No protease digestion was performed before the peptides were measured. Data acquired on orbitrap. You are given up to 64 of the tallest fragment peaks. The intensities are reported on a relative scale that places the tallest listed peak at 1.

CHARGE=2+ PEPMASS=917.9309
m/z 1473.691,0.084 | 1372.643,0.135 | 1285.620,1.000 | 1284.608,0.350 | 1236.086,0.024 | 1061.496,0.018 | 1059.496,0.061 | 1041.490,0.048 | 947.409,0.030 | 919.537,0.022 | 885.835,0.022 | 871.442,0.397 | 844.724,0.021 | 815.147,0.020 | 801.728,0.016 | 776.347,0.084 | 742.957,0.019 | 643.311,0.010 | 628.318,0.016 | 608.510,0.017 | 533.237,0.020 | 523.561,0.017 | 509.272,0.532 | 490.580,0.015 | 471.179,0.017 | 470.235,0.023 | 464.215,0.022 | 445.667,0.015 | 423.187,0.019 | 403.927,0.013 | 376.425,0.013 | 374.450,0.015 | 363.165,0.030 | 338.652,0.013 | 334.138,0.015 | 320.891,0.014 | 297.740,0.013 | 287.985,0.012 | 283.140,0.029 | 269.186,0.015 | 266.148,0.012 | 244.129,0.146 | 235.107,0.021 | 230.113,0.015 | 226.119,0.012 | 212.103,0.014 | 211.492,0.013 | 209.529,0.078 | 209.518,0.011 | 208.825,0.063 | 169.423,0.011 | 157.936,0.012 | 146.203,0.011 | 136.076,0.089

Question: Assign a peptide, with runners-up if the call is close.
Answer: YAQTSPQGMPQHPPAPQ
Confidence: 0.99
Alternatives: none found

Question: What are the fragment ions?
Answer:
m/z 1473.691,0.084 [?] | 1372.643,0.135 [?] | 1285.620,1.000 [?] | 1284.608,0.350 [y12] | 1236.086,0.024 [?] | 1061.496,0.018 [?] | 1059.496,0.061 [y10] | 1041.490,0.048 [?] | 947.409,0.030 [?] | 919.537,0.022 [?] | 885.835,0.022 [?] | 871.442,0.397 [y8] | 844.724,0.021 [?] | 815.147,0.020 [?] | 801.728,0.016 [?] | 776.347,0.084 [b7] | 742.957,0.019 [?] | 643.311,0.010 [?] | 628.318,0.016 [int. PQHPPA] | 608.510,0.017 [?] | 533.237,0.020 [b5-H2O] | 523.561,0.017 [?] | 509.272,0.532 [y5] | 490.580,0.015 [?] | 471.179,0.017 [?] | 470.235,0.023 [?] | 464.215,0.022 [b4] | 445.667,0.015 [?] | 423.187,0.019 [?] | 403.927,0.013 [?] | 376.425,0.013 [?] | 374.450,0.015 [?] | 363.165,0.030 [b3] | 338.652,0.013 [?] | 334.138,0.015 [?] | 320.891,0.014 [?] | 297.740,0.013 [?] | 287.985,0.012 [?] | 283.140,0.029 [int. PQG] | 269.186,0.015 [?] | 266.148,0.012 [int. PPA] | 244.129,0.146 [y2] | 235.107,0.021 [b2] | 230.113,0.015 [int. QT] | 226.119,0.012 [y2-H2O] | 212.103,0.014 [int. QT-H2O] | 211.492,0.013 [?] | 209.529,0.078 [?] | 209.518,0.011 [?] | 208.825,0.063 [?] | 169.423,0.011 [?] | 157.936,0.012 [?] | 146.203,0.011 [?] | 136.076,0.089 [immonium Y]